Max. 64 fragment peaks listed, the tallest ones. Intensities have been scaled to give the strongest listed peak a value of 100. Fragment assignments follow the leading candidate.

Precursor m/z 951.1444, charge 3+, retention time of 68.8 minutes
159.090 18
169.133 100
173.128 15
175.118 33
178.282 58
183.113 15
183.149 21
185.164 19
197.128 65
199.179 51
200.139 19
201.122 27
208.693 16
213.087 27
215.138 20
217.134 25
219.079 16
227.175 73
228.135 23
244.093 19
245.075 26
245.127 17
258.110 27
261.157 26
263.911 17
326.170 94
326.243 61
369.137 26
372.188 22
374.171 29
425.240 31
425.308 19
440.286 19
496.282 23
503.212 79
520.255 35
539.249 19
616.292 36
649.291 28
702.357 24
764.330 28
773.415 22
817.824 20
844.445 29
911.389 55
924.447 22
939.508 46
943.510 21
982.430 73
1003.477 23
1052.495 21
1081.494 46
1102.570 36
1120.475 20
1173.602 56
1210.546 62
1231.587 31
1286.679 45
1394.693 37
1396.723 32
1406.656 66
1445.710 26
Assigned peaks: y2 (261.157), y4 (520.255), y5 (649.291), y6 (764.330), y7 (911.389), y8 (982.430), y9 (1081.494), y10 (1210.546), y12 (1406.656), b2 (227.175), b3 (326.243), b4 (425.308), b8 (939.508), b9 (1102.570), y3-NH3 (372.188), a2 (199.179), int. PVE (326.170), int. PVEV (425.240), int. LVVQ (440.286)
First choice: ILVVQEEQYELTPVEVAFDEMQNK (prob. 99%)
Precursor mass error: +4.1 ppm; Bonds covered: 14 of 23; Observed mass: 2850.411 Da

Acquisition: Recorded for this sample: organism: Dichocoenia stokesii; material: coral nubbin (tissue with skeleton). The digesting enzyme was trypsin. Mass spectrometer used: Orbitrap Fusion Lumos.